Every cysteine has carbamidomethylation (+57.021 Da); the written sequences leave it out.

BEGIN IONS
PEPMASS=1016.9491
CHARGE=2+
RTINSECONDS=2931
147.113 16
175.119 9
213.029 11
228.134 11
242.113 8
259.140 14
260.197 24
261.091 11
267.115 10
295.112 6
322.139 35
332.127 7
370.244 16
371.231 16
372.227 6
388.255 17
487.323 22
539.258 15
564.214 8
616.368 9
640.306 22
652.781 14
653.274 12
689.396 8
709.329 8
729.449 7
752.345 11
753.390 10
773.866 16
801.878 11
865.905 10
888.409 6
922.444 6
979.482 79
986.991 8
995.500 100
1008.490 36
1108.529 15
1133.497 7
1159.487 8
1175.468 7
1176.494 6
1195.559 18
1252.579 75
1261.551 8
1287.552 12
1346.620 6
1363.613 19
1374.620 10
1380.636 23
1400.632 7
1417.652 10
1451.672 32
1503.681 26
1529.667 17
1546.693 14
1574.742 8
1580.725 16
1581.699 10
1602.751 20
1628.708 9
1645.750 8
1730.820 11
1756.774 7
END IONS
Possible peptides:
1. SAYMEAQGSEPEITSYNR (0.99)
Mods: none; Formula: C85H129N23O33S; Theoretical neutral mass: 2031.8844 Da; Error: -0.4 ppm; Bonds covered: 12 of 17; Precursor neutral mass: 2031.884 Da
Fragment annotation:
ion	m/z
y1	175.12
b3	322.14
MEA internal	332.13
y4	539.26
b5-H2O	564.21
y5	640.31
y6	753.39
y8	979.48
y9	1108.53
y10	1195.56
y11	1252.58
y12-NH3	1363.61
y12	1380.64
y13	1451.67
y14	1580.73

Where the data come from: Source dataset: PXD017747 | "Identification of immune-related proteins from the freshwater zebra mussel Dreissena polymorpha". Sample organism: Dreissena polymorpha. Digestion enzyme: trypsin. Recorded on Q Exactive HF.